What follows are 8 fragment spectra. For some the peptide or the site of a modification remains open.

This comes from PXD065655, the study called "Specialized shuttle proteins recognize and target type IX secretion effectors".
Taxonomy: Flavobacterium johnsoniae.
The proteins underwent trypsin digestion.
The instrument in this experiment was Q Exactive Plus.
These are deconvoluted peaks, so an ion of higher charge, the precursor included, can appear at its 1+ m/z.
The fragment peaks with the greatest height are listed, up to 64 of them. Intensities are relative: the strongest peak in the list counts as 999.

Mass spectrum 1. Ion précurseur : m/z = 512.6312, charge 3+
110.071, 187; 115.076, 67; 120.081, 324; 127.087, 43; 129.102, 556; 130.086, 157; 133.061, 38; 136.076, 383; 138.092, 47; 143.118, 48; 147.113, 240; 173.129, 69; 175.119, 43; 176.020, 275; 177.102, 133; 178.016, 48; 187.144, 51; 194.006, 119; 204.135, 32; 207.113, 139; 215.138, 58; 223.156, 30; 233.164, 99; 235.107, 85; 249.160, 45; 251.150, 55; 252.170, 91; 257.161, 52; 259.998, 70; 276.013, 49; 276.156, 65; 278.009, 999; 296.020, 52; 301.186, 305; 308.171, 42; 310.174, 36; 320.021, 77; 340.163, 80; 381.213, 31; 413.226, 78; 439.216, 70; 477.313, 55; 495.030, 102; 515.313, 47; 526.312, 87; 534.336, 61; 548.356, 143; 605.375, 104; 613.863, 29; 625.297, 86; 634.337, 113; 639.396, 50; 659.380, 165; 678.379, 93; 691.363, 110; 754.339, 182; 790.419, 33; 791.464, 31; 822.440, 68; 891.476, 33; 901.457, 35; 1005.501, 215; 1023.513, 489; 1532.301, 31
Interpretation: HILIAPTVSE[Carbamidomethyl]SALK
P(correct): 35%
Also possible: other, 65%
Ion assignments:
110.071, 187 "immonium H"; 115.076, 67 "?"; 120.081, 324 "?"; 127.087, 43 "?"; 129.102, 556 "y1-18"; 130.086, 157 "y1-17"; 133.061, 38 "?"; 136.076, 383 "?"; 138.092, 47 "?"; 143.118, 48 "?"; 147.113, 240 "y1"; 173.129, 69 "?"; 175.119, 43 "?"; 176.020, 275 "?"; 177.102, 133 "?"; 178.016, 48 "?"; 187.144, 51 "?"; 194.006, 119 "?"; 204.135, 32 "?"; 207.113, 139 "?"; 215.138, 58 "?"; 223.156, 30 "a2"; 233.164, 99 "?"; 235.107, 85 "?"; 249.160, 45 "?"; 251.150, 55 "b2"; 252.170, 91 "?"; 257.161, 52 "?"; 259.998, 70 "?"; 276.013, 49 "?"; 276.156, 65 "?"; 278.009, 999 "?"; 296.020, 52 "?"; 301.186, 305 "?"; 308.171, 42 "?"; 310.174, 36 "?"; 320.021, 77 "?"; 340.163, 80 "?"; 381.213, 31 "?"; 413.226, 78 "?"; 439.216, 70 "?"; 477.313, 55 "b4"; 495.030, 102 "?"; 515.313, 47 "?"; 526.312, 87 "?"; 534.336, 61 "?"; 548.356, 143 "b5"; 605.375, 104 "?"; 613.863, 29 "?"; 625.297, 86 "?"; 634.337, 113 "?"; 639.396, 50 "?"; 659.380, 165 "?"; 678.379, 93 "?"; 691.363, 110 "y6"; 754.339, 182 "?"; 790.419, 33 "y7"; 791.464, 31 "?"; 822.440, 68 "?"; 891.476, 33 "y8"; 901.457, 35 "?"; 1005.501, 215 "?"; 1023.513, 489 "?"; 1532.301, 31 "?"

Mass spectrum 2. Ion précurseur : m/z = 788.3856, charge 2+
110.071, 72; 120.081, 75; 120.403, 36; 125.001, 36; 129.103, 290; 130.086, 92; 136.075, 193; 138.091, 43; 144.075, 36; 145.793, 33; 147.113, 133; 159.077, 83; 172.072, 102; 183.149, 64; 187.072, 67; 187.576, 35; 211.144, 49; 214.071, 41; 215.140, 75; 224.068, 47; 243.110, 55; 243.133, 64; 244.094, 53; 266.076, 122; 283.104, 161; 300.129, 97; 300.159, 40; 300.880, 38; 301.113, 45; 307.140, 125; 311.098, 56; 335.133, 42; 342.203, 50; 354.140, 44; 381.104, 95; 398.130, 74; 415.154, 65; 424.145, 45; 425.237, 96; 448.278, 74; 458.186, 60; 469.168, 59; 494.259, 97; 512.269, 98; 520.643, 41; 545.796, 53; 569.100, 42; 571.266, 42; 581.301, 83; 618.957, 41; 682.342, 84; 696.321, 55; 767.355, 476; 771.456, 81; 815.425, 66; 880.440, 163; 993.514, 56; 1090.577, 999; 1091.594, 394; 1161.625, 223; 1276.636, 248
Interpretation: NGQDAPLIADD[Carbamidomethyl]VYK
P(correct): 55%
Also possible: NGQDAPLIAD[Carbamidomethyl]DVYK, 15%; other, 30%
Localization is not certain.
Ion assignments (top candidate):
110.071, 72 "?"; 120.081, 75 "?"; 120.403, 36 "?"; 125.001, 36 "?"; 129.103, 290 "y1-18"; 130.086, 92 "y1-17"; 136.075, 193 "immonium Y"; 138.091, 43 "?"; 144.075, 36 "a2"; 145.793, 33 "?"; 147.113, 133 "y1"; 159.077, 83 "int. DA-28"; 172.072, 102 "b2"; 183.149, 64 "int. PL-28"; 187.072, 67 "int. DA"; 187.576, 35 "?"; 211.144, 49 "int. PL"; 214.071, 41 "?"; 215.140, 75 "?"; 224.068, 47 "?"; 243.110, 55 "?"; 243.133, 64 "?"; 244.094, 53 "int. QD"; 266.076, 122 "?"; 283.104, 161 "b3-17"; 300.129, 97 "b3"; 300.159, 40 "?"; 300.880, 38 "?"; 301.113, 45 "int. GQD"; 307.140, 125 "?"; 311.098, 56 "?"; 335.133, 42 "?"; 342.203, 50 "?"; 354.140, 44 "?"; 381.104, 95 "?"; 398.130, 74 "b4-17"; 415.154, 65 "b4"; 424.145, 45 "?"; 425.237, 96 "?"; 448.278, 74 "?"; 458.186, 60 "int. ADD[Carbamidomethyl]V"; 469.168, 59 "b5-17"; 494.259, 97 "?"; 512.269, 98 "?"; 520.643, 41 "?"; 545.796, 53 "y9^2+"; 569.100, 42 "?"; 571.266, 42 "?"; 581.301, 83 "y4"; 618.957, 41 "?"; 682.342, 84 "int. PLIADD[Carbamidomethyl]"; 696.321, 55 "b7"; 767.355, 476 "y6"; 771.456, 81 "?"; 815.425, 66 "?"; 880.440, 163 "b9"; 993.514, 56 "y8"; 1090.577, 999 "y9"; 1091.594, 394 "?"; 1161.625, 223 "y10"; 1276.636, 248 "y11"

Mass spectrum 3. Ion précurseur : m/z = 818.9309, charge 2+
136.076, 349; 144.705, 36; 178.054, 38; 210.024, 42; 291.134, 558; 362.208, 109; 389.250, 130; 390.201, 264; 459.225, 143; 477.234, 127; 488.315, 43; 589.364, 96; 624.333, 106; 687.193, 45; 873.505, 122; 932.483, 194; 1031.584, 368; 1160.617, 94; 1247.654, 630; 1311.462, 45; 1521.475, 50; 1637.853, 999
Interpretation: [Formyl]-VYVSEGTGNITVNKK
P(correct): 90%
Also possible: -
Intensity explained: 68%
Ion assignments:
136.076, 349 "immonium Y"; 144.705, 36 "?"; 178.054, 38 "?"; 210.024, 42 "?"; 291.134, 558 "b2"; 362.208, 109 "a3"; 389.250, 130 "y3"; 390.201, 264 "b3"; 459.225, 143 "b4-18"; 477.234, 127 "b4"; 488.315, 43 "y4"; 589.364, 96 "y5"; 624.333, 106 "y12^2+"; 687.193, 45 "?"; 873.505, 122 "y8"; 932.483, 194 "?"; 1031.584, 368 "y10"; 1160.617, 94 "y11"; 1247.654, 630 "y12"; 1311.462, 45 "?"; 1521.475, 50 "?"; 1637.853, 999 "?"

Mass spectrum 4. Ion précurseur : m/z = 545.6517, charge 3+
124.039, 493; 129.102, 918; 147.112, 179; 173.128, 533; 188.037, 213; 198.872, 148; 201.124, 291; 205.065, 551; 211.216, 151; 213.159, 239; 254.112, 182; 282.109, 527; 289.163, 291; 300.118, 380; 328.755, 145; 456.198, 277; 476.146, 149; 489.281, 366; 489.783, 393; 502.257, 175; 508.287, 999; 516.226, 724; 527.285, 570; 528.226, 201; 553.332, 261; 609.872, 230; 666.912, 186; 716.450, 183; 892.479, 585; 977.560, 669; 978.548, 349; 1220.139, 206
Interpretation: GM[Oxidation]VIIKPGSVKPH[Carbamidomethyl]AK
P(correct): 30%
Also possible: GM[Oxidation]VIIKPGSVK[Carbamidomethyl]PHAK, 5%; other, 65%
Localization is not certain.
Ion assignments (top candidate):
124.039, 493 "?"; 129.102, 918 "y1-18"; 147.112, 179 "y1"; 173.128, 533 "?"; 188.037, 213 "?"; 198.872, 148 "?"; 201.124, 291 "y2-17"; 205.065, 551 "b2"; 211.216, 151 "?"; 213.159, 239 "?"; 254.112, 182 "?"; 282.109, 527 "?"; 289.163, 291 "?"; 300.118, 380 "?"; 328.755, 145 "?"; 456.198, 277 "?"; 476.146, 149 "?"; 489.281, 366 "y9^2+"; 489.783, 393 "y9^2+ M+1"; 502.257, 175 "?"; 508.287, 999 "?"; 516.226, 724 "?"; 527.285, 570 "?"; 528.226, 201 "?"; 553.332, 261 "y10^2+"; 609.872, 230 "y11^2+"; 666.912, 186 "?"; 716.450, 183 "?"; 892.479, 585 "?"; 977.560, 669 "y9"; 978.548, 349 "?"; 1220.139, 206 "?"

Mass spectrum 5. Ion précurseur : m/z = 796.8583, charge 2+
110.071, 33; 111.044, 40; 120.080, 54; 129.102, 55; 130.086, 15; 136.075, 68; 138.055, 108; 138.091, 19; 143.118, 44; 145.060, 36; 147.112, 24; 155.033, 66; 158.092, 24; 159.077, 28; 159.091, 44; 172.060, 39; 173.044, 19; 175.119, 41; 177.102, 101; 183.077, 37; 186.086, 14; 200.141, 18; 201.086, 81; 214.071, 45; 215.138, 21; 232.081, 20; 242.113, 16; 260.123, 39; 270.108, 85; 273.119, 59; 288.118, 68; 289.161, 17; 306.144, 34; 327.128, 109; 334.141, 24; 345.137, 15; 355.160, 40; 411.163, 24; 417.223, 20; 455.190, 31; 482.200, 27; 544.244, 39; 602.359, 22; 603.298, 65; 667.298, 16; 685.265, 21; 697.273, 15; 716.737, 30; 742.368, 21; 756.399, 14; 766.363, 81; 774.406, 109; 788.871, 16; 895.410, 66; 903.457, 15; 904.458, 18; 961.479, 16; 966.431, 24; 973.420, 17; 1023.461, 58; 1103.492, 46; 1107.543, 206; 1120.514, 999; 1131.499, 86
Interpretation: [Formyl]-TASGQPGAEYWQNR
P(correct): 80%
Also possible: T[Formyl]ASGQPGAEYWQNR, 10%
Localization is not certain.
Ion assignments (top candidate):
110.071, 33 "?"; 111.044, 40 "?"; 120.080, 54 "?"; 129.102, 55 "?"; 130.086, 15 "?"; 136.075, 68 "immonium Y"; 138.055, 108 "?"; 138.091, 19 "?"; 143.118, 44 "?"; 145.060, 36 "int. SG"; 147.112, 24 "?"; 155.033, 66 "?"; 158.092, 24 "y1-17"; 159.077, 28 "int. AS"; 159.091, 44 "immonium W"; 172.060, 39 "?"; 173.044, 19 "?"; 175.119, 41 "y1"; 177.102, 101 "?"; 183.077, 37 "b2-18"; 186.086, 14 "int. GQ"; 200.141, 18 "?"; 201.086, 81 "b2"; 214.071, 45 "?"; 215.138, 21 "?"; 232.081, 20 "?"; 242.113, 16 "?"; 260.123, 39 "a3"; 270.108, 85 "b3-18"; 273.119, 59 "int. SGQ"; 288.118, 68 "b3"; 289.161, 17 "y2"; 306.144, 34 "?"; 327.128, 109 "b4-18"; 334.141, 24 "?"; 345.137, 15 "b4"; 355.160, 40 "int. PGAE"; 411.163, 24 "?"; 417.223, 20 "y3"; 455.190, 31 "b5-18"; 482.200, 27 "?"; 544.244, 39 "?"; 602.359, 22 "?"; 603.298, 65 "y4"; 667.298, 16 "?"; 685.265, 21 "?"; 697.273, 15 "?"; 716.737, 30 "?"; 742.368, 21 "?"; 756.399, 14 "?"; 766.363, 81 "y5"; 774.406, 109 "?"; 788.871, 16 "?"; 895.410, 66 "y6"; 903.457, 15 "?"; 904.458, 18 "?"; 961.479, 16 "?"; 966.431, 24 "y7"; 973.420, 17 "?"; 1023.461, 58 "y8"; 1103.492, 46 "y9-17"; 1107.543, 206 "?"; 1120.514, 999 "y9"; 1131.499, 86 "?"

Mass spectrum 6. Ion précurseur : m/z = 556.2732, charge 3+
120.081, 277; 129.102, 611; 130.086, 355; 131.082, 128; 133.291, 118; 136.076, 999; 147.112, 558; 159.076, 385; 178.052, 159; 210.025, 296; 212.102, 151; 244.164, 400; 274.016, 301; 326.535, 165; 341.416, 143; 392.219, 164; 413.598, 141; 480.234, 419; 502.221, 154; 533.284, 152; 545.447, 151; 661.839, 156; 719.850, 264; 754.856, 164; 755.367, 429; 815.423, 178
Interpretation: GTADAGEHIVD[Carbamidomethyl]GKDPK
P(correct): 15%
Also possible: GTADAGEHIVDGKD[Carbamidomethyl]PK, 15%; other, 70%
Localization is not certain.
Ion assignments (top candidate):
120.081, 277 "?"; 129.102, 611 "y1-18"; 130.086, 355 "y1-17"; 131.082, 128 "a2"; 133.291, 118 "?"; 136.076, 999 "?"; 147.112, 558 "y1"; 159.076, 385 "b2"; 178.052, 159 "?"; 210.025, 296 "?"; 212.102, 151 "b3-18"; 244.164, 400 "y2"; 274.016, 301 "?"; 326.535, 165 "?"; 341.416, 143 "?"; 392.219, 164 "?"; 413.598, 141 "?"; 480.234, 419 "?"; 502.221, 154 "?"; 533.284, 152 "y9^2+"; 545.447, 151 "?"; 661.839, 156 "y12^2+"; 719.850, 264 "?"; 754.856, 164 "?"; 755.367, 429 "?"; 815.423, 178 "y7"

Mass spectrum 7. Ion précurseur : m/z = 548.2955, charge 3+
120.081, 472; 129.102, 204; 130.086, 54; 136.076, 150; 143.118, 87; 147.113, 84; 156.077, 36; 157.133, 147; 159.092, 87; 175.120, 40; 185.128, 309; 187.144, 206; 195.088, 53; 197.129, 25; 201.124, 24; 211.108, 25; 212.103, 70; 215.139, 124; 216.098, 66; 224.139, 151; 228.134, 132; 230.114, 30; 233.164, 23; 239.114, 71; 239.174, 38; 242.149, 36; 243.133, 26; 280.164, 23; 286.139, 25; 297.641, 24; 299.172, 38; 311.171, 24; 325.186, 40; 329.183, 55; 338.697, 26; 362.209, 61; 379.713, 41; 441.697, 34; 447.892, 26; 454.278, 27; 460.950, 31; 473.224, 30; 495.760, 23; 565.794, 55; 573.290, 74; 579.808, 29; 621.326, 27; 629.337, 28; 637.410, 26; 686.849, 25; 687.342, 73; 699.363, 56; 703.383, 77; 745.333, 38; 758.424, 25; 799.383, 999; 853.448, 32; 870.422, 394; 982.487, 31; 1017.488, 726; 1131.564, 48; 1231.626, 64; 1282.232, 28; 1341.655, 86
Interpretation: IAVQTIFAPEH[Carbamidomethyl]GFR
P(correct): 70%
Also possible: other, 30%
Ion assignments:
120.081, 472 "immonium F"; 129.102, 204 "?"; 130.086, 54 "?"; 136.076, 150 "?"; 143.118, 87 "?"; 147.113, 84 "?"; 156.077, 36 "?"; 157.133, 147 "a2"; 159.092, 87 "?"; 175.120, 40 "y1"; 185.128, 309 "b2"; 187.144, 206 "int. TI-28"; 195.088, 53 "?"; 197.129, 25 "int. TI-18"; 201.124, 24 "?"; 211.108, 25 "?"; 212.103, 70 "int. QT-18"; 215.139, 124 "int. TI"; 216.098, 66 "?"; 224.139, 151 "?"; 228.134, 132 "int. VQ"; 230.114, 30 "int. QT"; 233.164, 23 "?"; 239.114, 71 "?"; 239.174, 38 "?"; 242.149, 36 "?"; 243.133, 26 "?"; 280.164, 23 "?"; 286.139, 25 "?"; 297.641, 24 "?"; 299.172, 38 "int. AVQ"; 311.171, 24 "int. VQT-18"; 325.186, 40 "?"; 329.183, 55 "int. VQT"; 338.697, 26 "?"; 362.209, 61 "int. TIF"; 379.713, 41 "?"; 441.697, 34 "?"; 447.892, 26 "?"; 454.278, 27 "?"; 460.950, 31 "?"; 473.224, 30 "?"; 495.760, 23 "?"; 565.794, 55 "y9^2+"; 573.290, 74 "y4"; 579.808, 29 "?"; 621.326, 27 "?"; 629.337, 28 "?"; 637.410, 26 "?"; 686.849, 25 "?"; 687.342, 73 "?"; 699.363, 56 "?"; 703.383, 77 "?"; 745.333, 38 "?"; 758.424, 25 "?"; 799.383, 999 "y6"; 853.448, 32 "?"; 870.422, 394 "y7"; 982.487, 31 "?"; 1017.488, 726 "y8"; 1131.564, 48 "?"; 1231.626, 64 "y10"; 1282.232, 28 "?"; 1341.655, 86 "y11-18"

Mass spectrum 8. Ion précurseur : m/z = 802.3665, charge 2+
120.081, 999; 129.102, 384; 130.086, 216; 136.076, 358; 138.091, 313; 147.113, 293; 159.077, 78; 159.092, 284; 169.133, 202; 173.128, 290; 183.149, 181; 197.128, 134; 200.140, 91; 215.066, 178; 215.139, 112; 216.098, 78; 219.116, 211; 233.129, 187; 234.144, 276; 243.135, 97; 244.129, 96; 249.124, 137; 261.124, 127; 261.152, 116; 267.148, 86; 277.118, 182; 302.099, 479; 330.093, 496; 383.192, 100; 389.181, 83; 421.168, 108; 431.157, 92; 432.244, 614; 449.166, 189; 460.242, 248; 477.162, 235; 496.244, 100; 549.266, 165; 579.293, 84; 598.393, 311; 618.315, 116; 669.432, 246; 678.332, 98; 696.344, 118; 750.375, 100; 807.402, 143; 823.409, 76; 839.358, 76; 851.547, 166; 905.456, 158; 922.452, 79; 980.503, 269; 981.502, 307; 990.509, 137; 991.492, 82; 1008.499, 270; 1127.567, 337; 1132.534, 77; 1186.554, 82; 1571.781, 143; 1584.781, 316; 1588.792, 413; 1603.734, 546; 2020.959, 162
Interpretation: [Formyl]-ADDFFGTDKFPTSK
P(correct): 85%
Also possible: other, 15%
Intensity explained: 44%
Ion assignments:
120.081, 999 "immonium F"; 129.102, 384 "y1-18"; 130.086, 216 "y1-17"; 136.076, 358 "?"; 138.091, 313 "?"; 147.113, 293 "y1"; 159.077, 78 "?"; 159.092, 284 "?"; 169.133, 202 "?"; 173.128, 290 "?"; 183.149, 181 "?"; 197.128, 134 "?"; 200.140, 91 "?"; 215.066, 178 "b2"; 215.139, 112 "?"; 216.098, 78 "?"; 219.116, 211 "?"; 233.129, 187 "?"; 234.144, 276 "y2"; 243.135, 97 "?"; 244.129, 96 "?"; 249.124, 137 "?"; 261.124, 127 "?"; 261.152, 116 "?"; 267.148, 86 "?"; 277.118, 182 "?"; 302.099, 479 "a3"; 330.093, 496 "b3"; 383.192, 100 "?"; 389.181, 83 "?"; 421.168, 108 "int. FGTD"; 431.157, 92 "?"; 432.244, 614 "y4"; 449.166, 189 "a4"; 460.242, 248 "?"; 477.162, 235 "b4"; 496.244, 100 "?"; 549.266, 165 "?"; 579.293, 84 "?"; 598.393, 311 "?"; 618.315, 116 "?"; 669.432, 246 "?"; 678.332, 98 "?"; 696.344, 118 "?"; 750.375, 100 "?"; 807.402, 143 "?"; 823.409, 76 "?"; 839.358, 76 "?"; 851.547, 166 "?"; 905.456, 158 "?"; 922.452, 79 "?"; 980.503, 269 "y9"; 981.502, 307 "y9 M+1"; 990.509, 137 "?"; 991.492, 82 "?"; 1008.499, 270 "?"; 1127.567, 337 "y10"; 1132.534, 77 "?"; 1186.554, 82 "?"; 1571.781, 143 "?"; 1584.781, 316 "?"; 1588.792, 413 "?"; 1603.734, 546 "prec"; 2020.959, 162 "?"